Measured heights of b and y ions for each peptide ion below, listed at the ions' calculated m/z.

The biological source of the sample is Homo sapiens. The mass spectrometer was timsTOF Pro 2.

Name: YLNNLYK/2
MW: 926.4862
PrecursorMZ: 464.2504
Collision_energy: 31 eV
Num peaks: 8
310.1761 311 y2
391.1976 252 b3
423.2602 344 y3
505.2405 171 b4
537.3031 333 y4
618.3246 244 b5
651.3461 707 y5
764.4301 999 y6

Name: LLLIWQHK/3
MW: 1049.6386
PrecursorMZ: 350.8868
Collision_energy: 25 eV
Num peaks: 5
284.1717 604 y2
412.2303 518 y3
598.3096 999 y4
711.3937 265 y5
824.4777 265 y6

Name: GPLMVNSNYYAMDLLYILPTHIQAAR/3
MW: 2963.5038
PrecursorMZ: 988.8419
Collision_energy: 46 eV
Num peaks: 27
268.1656 778 b3
399.2061 622 b4
447.2512 860 y8++
498.2745 720 b5
503.7933 655 y9++
560.3353 803 y10++
612.3174 573 b6
641.8669 745 y11++
695.3947 344 y6
699.3494 287 b7
812.4645 516 y14++
813.3923 549 b8
893.4952 450 y8
913.5033 761 y16++
976.4557 770 b9
995.0350 761 y17++
1006.5792 164 y9
1119.6633 180 y10
1133.5881 999 y19++
1177.1041 786 y20++
1210.5562 450 b11
1234.1256 369 y21++
1282.7267 450 y11
1283.6598 614 y22++
1341.5966 475 b12
1349.1801 500 y23++
1395.8107 434 y12

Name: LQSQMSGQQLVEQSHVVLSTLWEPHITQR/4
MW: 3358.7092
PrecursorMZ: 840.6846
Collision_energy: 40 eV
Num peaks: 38
242.1499 303 b2
327.6877 464 y5++
329.1819 207 b3
376.2141 336 y6++
404.2252 535 y3
440.7354 381 y7++
457.2405 274 b4
517.3093 37 y4
588.2810 265 b5
654.3682 274 y5
675.3130 427 b6
684.3569 440 y11++
732.3345 41 b7
740.8990 406 y12++
751.4210 348 y6
790.4332 501 y13++
839.9674 352 y14++
841.4017 676 b15++
880.4636 170 y7
908.4968 336 y15++
940.4702 46 b17++
952.0129 568 y16++
988.4517 270 b9
1016.0422 307 y17++
1040.5282 999 b19++
1066.5428 336 y8
1080.5635 274 y18++
1130.0977 406 y19++
1179.6270 236 y9
1186.6396 249 y20++
1250.6689 232 y21++
1280.6746 253 y10
1343.2090 423 y23++
1367.7067 75 y11
1386.7250 141 y24++
1452.2452 240 y25++
1480.7906 133 y12
1579.8591 37 y13

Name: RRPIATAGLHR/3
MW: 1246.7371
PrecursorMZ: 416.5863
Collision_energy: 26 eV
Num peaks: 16
312.1779 751 y2
313.2095 545 b2
410.2623 710 b3
412.2485 958 b8++
425.2619 999 y3
468.7905 380 b9++
482.2834 726 y4
537.3199 867 b10++
553.3205 462 y5
654.3682 355 y6
695.4311 636 b6
725.4053 330 y7
823.4897 652 b8
838.4894 314 y8
935.5421 528 y9
936.5738 256 b9

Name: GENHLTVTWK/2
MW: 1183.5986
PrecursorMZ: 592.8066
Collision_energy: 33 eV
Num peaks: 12
333.1921 344 y2
434.2398 404 y3
438.1732 893 b4
533.3082 880 y4
551.2573 463 b5
634.3559 503 y5
652.3049 748 b6
747.4399 999 y6
751.3734 357 b7
852.4210 794 b8
884.4988 390 y7
998.5418 423 y8

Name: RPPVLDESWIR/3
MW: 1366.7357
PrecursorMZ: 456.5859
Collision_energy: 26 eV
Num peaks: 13
288.2030 412 y2
450.2823 656 b4
474.2823 206 y3
561.3143 427 y4
563.3664 511 b5
606.3246 526 y10++
678.3933 663 b6
690.3569 900 y5
805.3839 999 y6
807.4359 999 b7
894.4680 435 b8
918.4680 572 y7
1017.5364 252 y8

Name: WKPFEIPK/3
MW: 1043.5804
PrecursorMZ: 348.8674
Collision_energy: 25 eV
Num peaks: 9
244.1656 976 y2
315.1815 999 b2
401.2183 790 b6++
412.2343 848 b3
486.2922 697 y4
559.3027 105 b4
633.3607 674 y5
688.3453 779 b5
730.4134 523 y6

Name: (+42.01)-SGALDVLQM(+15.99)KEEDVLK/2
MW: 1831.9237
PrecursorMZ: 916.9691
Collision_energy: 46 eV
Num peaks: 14
371.1925 621 b4
474.2922 821 y4
486.2195 518 b5
585.2878 999 b6
603.3348 459 y5
698.3719 377 b7
732.3774 940 y6
860.4724 755 y7
973.4659 363 b9
1007.5078 414 y8
1135.5664 400 y9
1248.6504 252 y10
1474.6730 311 b13
1575.8298 444 y13